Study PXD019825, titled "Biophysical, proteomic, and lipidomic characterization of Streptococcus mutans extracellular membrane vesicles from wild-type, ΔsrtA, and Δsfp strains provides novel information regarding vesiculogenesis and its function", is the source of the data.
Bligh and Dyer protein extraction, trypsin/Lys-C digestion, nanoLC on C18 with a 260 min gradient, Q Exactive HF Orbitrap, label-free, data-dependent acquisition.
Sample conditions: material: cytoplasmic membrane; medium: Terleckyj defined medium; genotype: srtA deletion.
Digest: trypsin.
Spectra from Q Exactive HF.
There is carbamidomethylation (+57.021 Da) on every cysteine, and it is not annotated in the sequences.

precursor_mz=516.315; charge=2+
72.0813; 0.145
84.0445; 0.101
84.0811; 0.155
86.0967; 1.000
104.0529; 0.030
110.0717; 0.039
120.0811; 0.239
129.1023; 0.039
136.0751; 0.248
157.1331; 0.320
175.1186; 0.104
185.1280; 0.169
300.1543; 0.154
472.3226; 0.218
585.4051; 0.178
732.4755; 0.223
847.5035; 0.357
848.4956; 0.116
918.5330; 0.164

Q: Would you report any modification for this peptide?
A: Nope.

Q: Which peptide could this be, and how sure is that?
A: LADFLALLR (99%)

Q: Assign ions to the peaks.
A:
86.10: immonium L/I
120.08: immonium F
157.13: a(2)
175.12: y(1)
185.13: b(2)
300.15: b(3)
472.32: y(4)
585.41: y(5)
732.48: y(6)
847.50: y(7)
918.53: y(8)

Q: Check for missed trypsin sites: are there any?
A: There are none.

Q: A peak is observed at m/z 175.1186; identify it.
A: The m/z 175.1186 peak is y(1), meaning the last residue (R), charge 1+.

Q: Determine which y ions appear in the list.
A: y1, y4, y5, y6, y7 and y8.